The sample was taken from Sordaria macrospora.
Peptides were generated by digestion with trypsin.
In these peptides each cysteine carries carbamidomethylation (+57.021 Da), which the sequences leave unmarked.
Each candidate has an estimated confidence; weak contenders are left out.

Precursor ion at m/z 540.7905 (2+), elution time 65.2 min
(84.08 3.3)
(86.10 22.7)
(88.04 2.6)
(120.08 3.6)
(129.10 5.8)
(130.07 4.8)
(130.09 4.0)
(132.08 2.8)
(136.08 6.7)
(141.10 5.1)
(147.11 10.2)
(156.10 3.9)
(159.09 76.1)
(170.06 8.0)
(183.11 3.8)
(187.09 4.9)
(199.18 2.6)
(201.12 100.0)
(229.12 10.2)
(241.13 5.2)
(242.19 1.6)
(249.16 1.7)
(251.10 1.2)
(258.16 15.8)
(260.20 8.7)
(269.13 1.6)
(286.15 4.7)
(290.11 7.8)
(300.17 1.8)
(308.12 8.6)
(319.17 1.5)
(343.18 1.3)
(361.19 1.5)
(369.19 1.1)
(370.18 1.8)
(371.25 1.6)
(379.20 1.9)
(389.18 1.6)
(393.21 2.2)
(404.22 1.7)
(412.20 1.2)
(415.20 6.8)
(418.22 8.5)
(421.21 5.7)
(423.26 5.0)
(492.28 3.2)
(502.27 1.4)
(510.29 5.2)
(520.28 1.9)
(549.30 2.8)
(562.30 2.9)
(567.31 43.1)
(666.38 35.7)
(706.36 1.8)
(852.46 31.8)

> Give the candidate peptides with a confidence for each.
DIWVGSYLK
Match confidence: 99%
Other possibilities: none close

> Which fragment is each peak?
147.11: y1 | 260.20: y2 | 423.26: y3 | 510.29: y4 | 567.31: y5 | 666.38: y6 | 852.46: y7 | 229.12: b2 | 415.20: b3 | 129.10: y1-18 | 130.09: y1-17 | 242.19: y2-18 | 492.28: y4-18 | 549.30: y5-18 | 418.22: y7-17^2 | 88.04: a1 | 201.12: a2 | 251.10: int SY | 258.16: int WV-28 | 286.15: int WV | 290.11: int GSY-18 | 300.17: int IW | 308.12: int GSY | 343.18: int WVG | 421.21: int GSYL | 84.08: immonium K-17 | 86.10: immonium L/I | 136.08: immonium Y | 159.09: immonium W

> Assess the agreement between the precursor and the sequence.
The expected m/z is 540.7898, making the error +1.2 ppm.

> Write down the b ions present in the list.
b2 and b3.

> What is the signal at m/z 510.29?
m/z 510.29 = y4; the last 4 residues (SYLK), charge 1+.